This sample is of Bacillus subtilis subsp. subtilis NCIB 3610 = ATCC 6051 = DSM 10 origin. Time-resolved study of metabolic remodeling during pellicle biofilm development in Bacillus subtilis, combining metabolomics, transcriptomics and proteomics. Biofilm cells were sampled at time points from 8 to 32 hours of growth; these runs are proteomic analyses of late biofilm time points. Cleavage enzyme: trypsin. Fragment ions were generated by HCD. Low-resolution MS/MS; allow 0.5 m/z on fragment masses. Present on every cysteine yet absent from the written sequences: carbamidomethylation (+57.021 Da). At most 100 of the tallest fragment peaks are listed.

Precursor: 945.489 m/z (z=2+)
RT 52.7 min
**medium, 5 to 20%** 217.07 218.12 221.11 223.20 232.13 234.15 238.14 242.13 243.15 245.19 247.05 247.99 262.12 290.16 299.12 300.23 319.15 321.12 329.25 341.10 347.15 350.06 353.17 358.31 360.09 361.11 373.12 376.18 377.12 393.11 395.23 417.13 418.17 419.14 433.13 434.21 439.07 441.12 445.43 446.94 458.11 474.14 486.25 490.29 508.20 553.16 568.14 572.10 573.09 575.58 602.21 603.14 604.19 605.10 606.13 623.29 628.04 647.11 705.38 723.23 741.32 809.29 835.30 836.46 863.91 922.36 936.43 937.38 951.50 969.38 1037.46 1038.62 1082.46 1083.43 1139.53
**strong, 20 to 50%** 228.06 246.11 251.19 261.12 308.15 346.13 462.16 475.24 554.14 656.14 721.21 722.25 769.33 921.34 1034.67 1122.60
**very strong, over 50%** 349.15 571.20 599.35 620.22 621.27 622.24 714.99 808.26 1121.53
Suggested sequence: YGQLHGISIIWFENGR [firm]
Mods: none
Elemental formula: C88H128N24O23
Theoretical neutral mass: 1888.9584 Da
Cleavages seen: 13 of 15
Protein's organism: Bacillus subtilis
Peak annotations: y2 +GR 232.13; y3 +N 346.13; y4 +E 475.24; y5 +F 622.24; y6 +W 808.26; y7 +I 921.34; y8 +I 1034.67; y9 +S 1121.53; y12++ +HGI 714.99; b2 +YG 221.11; b3 +Q 349.15; b4 +L 462.16; b5 +H 599.35; b6 +G 656.14; b7 +I 769.33; b9 +SI 969.38; b10 +I 1082.46; b9-H2O 951.50; a3 321.12; a5 571.20; a7 741.32; p-H2O++ 936.43; b3 M+1 350.06; y5 M+1 623.29; y6 M+1 809.29; y7 M+1 922.36; b10 M+1 1083.43; y9 M+1 1122.60